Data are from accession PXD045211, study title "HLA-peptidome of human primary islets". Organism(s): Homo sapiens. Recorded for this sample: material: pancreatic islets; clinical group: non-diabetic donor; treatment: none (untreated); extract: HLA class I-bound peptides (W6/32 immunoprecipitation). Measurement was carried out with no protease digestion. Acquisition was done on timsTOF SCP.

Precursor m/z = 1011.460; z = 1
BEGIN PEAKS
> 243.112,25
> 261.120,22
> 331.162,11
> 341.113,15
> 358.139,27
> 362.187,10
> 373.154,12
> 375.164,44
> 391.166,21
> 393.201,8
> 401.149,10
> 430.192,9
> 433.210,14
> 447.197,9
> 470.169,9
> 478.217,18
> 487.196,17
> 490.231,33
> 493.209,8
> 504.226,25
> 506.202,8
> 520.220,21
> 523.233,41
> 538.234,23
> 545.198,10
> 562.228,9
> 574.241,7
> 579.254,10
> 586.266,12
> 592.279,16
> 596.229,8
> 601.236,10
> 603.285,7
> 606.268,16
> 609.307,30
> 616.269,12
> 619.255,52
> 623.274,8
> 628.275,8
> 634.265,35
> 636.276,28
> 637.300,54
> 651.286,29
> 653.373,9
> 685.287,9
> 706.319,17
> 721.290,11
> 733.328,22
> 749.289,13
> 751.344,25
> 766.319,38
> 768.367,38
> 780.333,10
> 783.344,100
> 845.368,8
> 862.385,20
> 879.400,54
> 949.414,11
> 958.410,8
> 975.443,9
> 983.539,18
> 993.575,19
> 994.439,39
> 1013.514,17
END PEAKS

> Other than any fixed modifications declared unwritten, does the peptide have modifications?
The answer is no.

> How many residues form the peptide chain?
It has 9 residues.

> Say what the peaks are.
mz,ion
261.12,y2
375.16,y3
579.25,y5
636.28,y6
783.34,y7
433.21,b4
490.23,b5
637.30,b6
751.34,b7
879.40,b8
243.11,y2-H2O
504.23,y4-H2O
562.23,y5-NH3
619.26,y6-NH3
766.32,y7-NH3
733.33,b7-H2O
609.31,a6
994.44,prec-NH3
391.17,int. EFGG
447.20,int. GFNQ

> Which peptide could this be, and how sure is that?
VEFGGFNQN
Certainty: high, 99%